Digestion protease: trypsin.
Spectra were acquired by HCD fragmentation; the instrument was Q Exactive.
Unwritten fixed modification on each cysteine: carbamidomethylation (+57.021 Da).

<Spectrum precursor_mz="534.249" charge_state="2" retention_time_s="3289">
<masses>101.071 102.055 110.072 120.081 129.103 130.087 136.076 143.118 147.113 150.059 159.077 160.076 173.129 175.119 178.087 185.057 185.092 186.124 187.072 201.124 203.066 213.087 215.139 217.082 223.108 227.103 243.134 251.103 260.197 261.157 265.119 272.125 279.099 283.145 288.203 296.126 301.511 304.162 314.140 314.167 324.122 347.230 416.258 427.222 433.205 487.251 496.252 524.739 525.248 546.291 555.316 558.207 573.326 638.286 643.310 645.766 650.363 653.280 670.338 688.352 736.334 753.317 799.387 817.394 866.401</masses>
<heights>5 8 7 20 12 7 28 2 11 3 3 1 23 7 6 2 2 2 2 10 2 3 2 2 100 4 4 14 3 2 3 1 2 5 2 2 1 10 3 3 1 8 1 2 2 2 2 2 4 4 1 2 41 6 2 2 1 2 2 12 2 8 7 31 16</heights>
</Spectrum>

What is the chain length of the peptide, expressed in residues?
9 residues long.

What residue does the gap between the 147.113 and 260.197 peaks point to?
The gap comes to 113.084. The residue that fits is leucine or isoleucine (L/I), residue mass 113.084.

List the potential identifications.
SYEDPESLK
ID confidence: high, 99%

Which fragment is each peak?
y1 (147.113), y2 (260.197), y3 (347.230), y5 (573.326), y6 (688.352), y7 (817.394), b2 (251.103), y1-H2O (129.103), y1-NH3 (130.087), y5-H2O (555.316), y6-H2O (670.338), y7-H2O (799.387), a2 (223.108), p-H2O++ (525.248), int. SL-CO (173.129), int. DP-CO (185.092), int. SL (201.124), int. DP (213.087), int. ES (217.082), int. PE (227.103), int. PESL (427.222), imm E (102.055), imm Y (136.076)

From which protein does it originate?
DNA topoisomerase 2-beta (TOP2B, O42131, Gallus gallus), residues 547 to 555.

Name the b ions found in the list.
b2.